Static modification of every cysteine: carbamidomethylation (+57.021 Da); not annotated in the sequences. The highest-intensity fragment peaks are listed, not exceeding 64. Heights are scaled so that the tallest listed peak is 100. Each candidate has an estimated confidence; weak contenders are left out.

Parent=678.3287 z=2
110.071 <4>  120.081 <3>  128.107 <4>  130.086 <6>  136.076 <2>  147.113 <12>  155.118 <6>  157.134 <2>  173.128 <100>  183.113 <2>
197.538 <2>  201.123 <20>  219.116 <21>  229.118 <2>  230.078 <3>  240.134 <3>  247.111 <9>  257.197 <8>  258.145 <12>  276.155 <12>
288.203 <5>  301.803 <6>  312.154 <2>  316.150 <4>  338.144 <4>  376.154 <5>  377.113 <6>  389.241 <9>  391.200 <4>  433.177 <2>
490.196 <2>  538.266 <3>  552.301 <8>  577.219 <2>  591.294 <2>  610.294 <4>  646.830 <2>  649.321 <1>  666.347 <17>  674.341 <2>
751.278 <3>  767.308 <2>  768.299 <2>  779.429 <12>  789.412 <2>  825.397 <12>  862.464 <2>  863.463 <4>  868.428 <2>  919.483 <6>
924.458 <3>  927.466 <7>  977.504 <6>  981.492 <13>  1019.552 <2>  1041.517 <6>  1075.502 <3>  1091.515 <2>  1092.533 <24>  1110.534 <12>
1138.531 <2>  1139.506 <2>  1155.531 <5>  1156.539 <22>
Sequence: SIDNM[Oxidation]LNYIEK, 0.99
Chemical formula: C58H94N14O21S
Intensity explained: 51%
Source protein: COP9 signalosome complex subunit 2 (SMACR_01284, A0A8S8ZWB1)
Taxon: Sordaria macrospora
Fragment matches: 130.09 y(1)-NH3; 136.08 immonium Y; 147.11 y(1); 173.13 a(2); 183.11 b(2)-H2O; 201.12 b(2); 229.12 int ID; 230.08 int DN; 258.15 y(2)-H2O; 276.16 y(2); 316.15 b(3); 377.11 int DNM[Oxidation]; 389.24 y(3); 391.20 int LNY; 490.20 int IDNM[Oxidation]; 552.30 y(4); 649.32 y(5)-NH3; 666.35 y(5); 779.43 y(6); 862.46 y(7)-CH4SO; 1155.53 y(9)
Probable second peptide in the scan: M[Oxidation]VEGVFSSEIDK, 2+, precursor 678.82. Ions: 247.11 b(2); 376.15 b(3); 433.18 b(4); 591.29 y(5); 825.40 y(7); 981.49 y(9); 1110.53 y(10)

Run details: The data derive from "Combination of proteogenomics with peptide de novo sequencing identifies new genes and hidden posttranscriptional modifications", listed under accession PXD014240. The sample was taken from Sordaria macrospora. Sample details: strain: R19027 (wild type); genotype: wild type; genome: PRJNA391581; material: mycelium; time: 7 days; medium: BMM liquid medium; method: trypsin digestion, pH 8. Proteins were cut into peptides with trypsin.